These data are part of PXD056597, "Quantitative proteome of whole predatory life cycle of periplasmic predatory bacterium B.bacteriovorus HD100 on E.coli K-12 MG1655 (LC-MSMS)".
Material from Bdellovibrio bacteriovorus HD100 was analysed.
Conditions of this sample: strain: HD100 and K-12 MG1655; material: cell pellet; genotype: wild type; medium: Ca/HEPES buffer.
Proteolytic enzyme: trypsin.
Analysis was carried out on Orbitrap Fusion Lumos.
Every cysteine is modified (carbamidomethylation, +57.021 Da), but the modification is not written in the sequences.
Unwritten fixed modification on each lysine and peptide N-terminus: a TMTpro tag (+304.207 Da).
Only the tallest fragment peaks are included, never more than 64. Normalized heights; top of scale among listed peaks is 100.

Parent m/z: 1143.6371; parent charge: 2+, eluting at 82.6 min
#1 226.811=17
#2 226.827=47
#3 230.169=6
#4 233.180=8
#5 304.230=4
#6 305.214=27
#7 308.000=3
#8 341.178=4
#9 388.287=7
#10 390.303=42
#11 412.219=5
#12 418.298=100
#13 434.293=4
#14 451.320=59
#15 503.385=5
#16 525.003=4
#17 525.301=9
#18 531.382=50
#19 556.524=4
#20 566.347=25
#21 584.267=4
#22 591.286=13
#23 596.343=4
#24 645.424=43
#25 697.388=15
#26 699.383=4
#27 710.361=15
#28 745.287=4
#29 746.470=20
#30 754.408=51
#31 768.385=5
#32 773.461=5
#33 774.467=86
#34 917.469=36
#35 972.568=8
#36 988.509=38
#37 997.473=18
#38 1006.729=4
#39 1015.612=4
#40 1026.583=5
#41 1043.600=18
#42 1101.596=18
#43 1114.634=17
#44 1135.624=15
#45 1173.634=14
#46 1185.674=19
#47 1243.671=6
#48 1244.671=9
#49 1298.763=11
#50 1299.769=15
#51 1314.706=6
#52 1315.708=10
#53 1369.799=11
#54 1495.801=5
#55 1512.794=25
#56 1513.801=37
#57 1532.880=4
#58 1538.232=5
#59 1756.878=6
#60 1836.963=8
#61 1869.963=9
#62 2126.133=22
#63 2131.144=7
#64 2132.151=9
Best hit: IINEPTAAALAYGMDK [99%]
Chemical formula: C90[13C]14H170N20[15N]4O30S
Monoisotopic mass: 2285.2586 Da
Precursor mass error: +0.4 ppm
Intensity explained: 74%
Bonds covered: 14 of 15
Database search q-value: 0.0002
Measured neutral mass: 2285.260 Da
Order taken from the database: P5-T6
Peak labels:
| m/z | ion |
|---|---|
| 305.214 | cleaved tag |
| 390.303 | a1 |
| 412.219 | int. PTAAA |
| 418.298 | b1 |
| 434.293 | y1-NH3 |
| 451.320 | y1 |
| 503.385 | a2 |
| 525.301 | int. PTAAAL |
| 531.382 | b2 |
| 566.347 | y2 |
| 645.424 | b3 |
| 697.388 | y3 |
| 746.470 | a4 |
| 754.408 | y4 |
| 774.467 | b4 |
| 917.469 | y5 |
| 972.568 | b6 |
| 988.509 | y6 |
| 1015.612 | a7 |
| 1026.583 | b7-NH3 |
| 1043.600 | b7 |
| 1101.596 | y7 |
| 1114.634 | b8 |
| 1185.674 | b9 |
| 1243.671 | y9 |
| 1244.671 | y9 isotope |
| 1298.763 | b10 |
| 1299.769 | b10 isotope |
| 1314.706 | y10 |
| 1369.799 | b11 |
| 1512.794 | y12 |
| 1513.801 | y12 isotope |